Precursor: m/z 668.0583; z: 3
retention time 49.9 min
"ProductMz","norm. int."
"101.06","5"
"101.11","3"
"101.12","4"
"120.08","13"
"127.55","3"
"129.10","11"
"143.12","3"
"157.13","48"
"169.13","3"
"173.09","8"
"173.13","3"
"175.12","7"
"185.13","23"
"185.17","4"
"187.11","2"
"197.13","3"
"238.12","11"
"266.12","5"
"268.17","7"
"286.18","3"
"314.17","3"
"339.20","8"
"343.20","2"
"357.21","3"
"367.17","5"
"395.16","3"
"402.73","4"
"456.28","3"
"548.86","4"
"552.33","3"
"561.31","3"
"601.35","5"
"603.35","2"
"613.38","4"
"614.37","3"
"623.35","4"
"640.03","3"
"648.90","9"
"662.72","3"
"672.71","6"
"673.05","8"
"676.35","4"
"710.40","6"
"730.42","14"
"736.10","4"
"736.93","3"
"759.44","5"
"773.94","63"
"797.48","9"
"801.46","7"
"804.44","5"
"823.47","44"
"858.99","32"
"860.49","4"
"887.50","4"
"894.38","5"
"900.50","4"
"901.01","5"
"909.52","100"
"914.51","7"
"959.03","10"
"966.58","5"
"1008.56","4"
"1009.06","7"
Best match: AITAVSYAEILLNQAIRR
Certainty: 99%
Runners-up: -
Molecular formula: C89H152N26O26
Monoisotopic mass: 2001.1371 Da
Precursor error: +8.0 ppm
Intensity explained: 67%
Source protein: CO-methylating acetyl-CoA synthase (SAMN02745219_00980, A0A1M6DN89)
Protein positions: 32-49
Peptide ends: one end was not made by the enzyme
Order not fixed by the main ion series: A1-I2, I10-R17
Assignments:
| m/z | ion |
|---|---|
| 157.13 | a2 |
| 173.09 | internal TA |
| 175.12 | y1 |
| 185.13 | b2 |
| 187.11 | internal VS |
| 268.17 | b3-H2O |
| 286.18 | b3 |
| 314.17 | internal AEI |
| 339.20 | b4-H2O |
| 357.21 | b4 |
| 456.28 | b5 |
| 548.86 | y9²⁺ |
| 613.38 | y10²⁺ |
| 648.90 | y11²⁺ |
| 730.42 | y12²⁺ |
| 773.94 | y13²⁺ |
| 823.47 | y14²⁺ |
| 858.99 | y15²⁺ |
| 900.50 | y16-H2O²⁺ |
| 901.01 | y16-NH3²⁺ |
| 909.52 | y16²⁺ |
| 914.51 | b17²⁺ |
| 966.58 | y8-NH3 |

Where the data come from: Taxon: Desulfofundulus sp. TPOSR. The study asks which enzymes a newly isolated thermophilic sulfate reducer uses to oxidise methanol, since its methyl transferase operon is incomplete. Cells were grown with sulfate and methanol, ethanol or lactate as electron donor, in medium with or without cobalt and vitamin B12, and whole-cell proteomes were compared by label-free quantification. Sample details: strain: TPOSR (DSM 110707); genome: GCF_011393055.1; material: cells; treatment: lactate (20 mM) as electron donor; time: mid-exponential phase. The sample was digested using trypsin. Note that the data were acquired on Orbitrap Exploris 480 with HCD fragmentation.